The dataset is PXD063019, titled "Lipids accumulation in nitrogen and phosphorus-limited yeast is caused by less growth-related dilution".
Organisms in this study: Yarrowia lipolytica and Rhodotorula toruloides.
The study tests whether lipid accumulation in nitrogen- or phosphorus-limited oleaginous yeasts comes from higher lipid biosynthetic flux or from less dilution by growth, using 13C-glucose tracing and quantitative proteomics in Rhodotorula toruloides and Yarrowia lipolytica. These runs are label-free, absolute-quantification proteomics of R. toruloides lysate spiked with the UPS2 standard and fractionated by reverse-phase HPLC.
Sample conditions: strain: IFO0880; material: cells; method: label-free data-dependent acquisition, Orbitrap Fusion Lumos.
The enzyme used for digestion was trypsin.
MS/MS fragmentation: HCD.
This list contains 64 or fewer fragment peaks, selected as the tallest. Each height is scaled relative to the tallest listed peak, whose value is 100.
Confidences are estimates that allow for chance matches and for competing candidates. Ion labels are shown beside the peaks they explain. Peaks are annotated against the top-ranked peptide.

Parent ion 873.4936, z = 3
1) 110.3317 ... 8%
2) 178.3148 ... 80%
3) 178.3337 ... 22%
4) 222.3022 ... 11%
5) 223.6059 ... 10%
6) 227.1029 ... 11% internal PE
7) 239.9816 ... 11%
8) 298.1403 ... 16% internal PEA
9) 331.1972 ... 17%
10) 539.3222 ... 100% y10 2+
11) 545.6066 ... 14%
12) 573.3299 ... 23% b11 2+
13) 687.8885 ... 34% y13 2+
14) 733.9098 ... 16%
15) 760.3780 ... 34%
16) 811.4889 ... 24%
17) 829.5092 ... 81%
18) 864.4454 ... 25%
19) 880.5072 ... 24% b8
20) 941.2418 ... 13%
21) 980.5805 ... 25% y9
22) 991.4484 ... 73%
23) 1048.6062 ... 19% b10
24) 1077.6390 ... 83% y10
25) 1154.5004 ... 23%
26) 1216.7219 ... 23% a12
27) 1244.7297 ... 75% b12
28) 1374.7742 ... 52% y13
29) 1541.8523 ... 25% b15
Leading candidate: FRLPPTPAPAPVPEAPPTPVQTLPK (high, 90%)
Modifications: none
Molecular formula: C124H196N30O32
Precursor error: -1.6 ppm
Explained intensity: 52%
Cleavages seen: 6 of 24
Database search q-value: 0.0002
Source protein: Transcription initiation factor TFIID subunit 2 (FGENESH: predicted gene_8.52, A0A0K3CME8)
Protein positions: 1140-1164
Taxon: Rhodotorula toruloides